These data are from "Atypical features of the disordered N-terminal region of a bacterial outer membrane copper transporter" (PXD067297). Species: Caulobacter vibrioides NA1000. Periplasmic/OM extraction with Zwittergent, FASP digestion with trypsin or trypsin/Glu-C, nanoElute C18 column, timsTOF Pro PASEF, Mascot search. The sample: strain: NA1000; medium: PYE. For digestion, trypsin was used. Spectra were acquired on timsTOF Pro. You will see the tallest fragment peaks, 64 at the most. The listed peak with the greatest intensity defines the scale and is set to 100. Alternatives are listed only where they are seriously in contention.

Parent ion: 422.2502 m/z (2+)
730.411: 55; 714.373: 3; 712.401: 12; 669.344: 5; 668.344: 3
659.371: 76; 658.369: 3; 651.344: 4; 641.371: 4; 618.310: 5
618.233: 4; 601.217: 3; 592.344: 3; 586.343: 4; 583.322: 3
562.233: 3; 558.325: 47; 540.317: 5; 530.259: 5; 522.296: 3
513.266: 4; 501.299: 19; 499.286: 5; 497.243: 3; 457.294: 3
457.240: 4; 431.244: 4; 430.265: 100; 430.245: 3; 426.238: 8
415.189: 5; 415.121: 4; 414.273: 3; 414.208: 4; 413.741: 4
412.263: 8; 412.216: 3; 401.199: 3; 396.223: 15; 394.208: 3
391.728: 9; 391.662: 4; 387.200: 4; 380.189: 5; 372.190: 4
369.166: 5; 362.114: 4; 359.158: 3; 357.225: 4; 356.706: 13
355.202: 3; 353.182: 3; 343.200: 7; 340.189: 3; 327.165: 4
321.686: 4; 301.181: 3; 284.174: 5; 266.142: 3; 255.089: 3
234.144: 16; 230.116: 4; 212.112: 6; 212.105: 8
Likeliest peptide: LATGAPVSK (confidence 0.99)
Modified residues: none | Molecular formula: C37H66N10O12 | Calculated monoisotopic mass: 842.4862 Da | Mass error: -0.4 ppm | Matched intensity: 65% | Bonds covered: 6 of 8 | Protein match: Corrinoid adenosyltransferase (CCNA_00766, A0A0H3C685) | Location: 19-27 | Organism: Caulobacter vibrioides
Peak labels:
ion	m/z
y2	234.144
int. TGAP	327.165
b4	343.200
y8-H2O++	356.706
b5-H2O	396.223
p-NH3++	413.741
y4	430.265
y5	501.299
y6-H2O	540.317
y6	558.325
b7-H2O	592.344
y7	659.371
y8-H2O	712.401
y8	730.411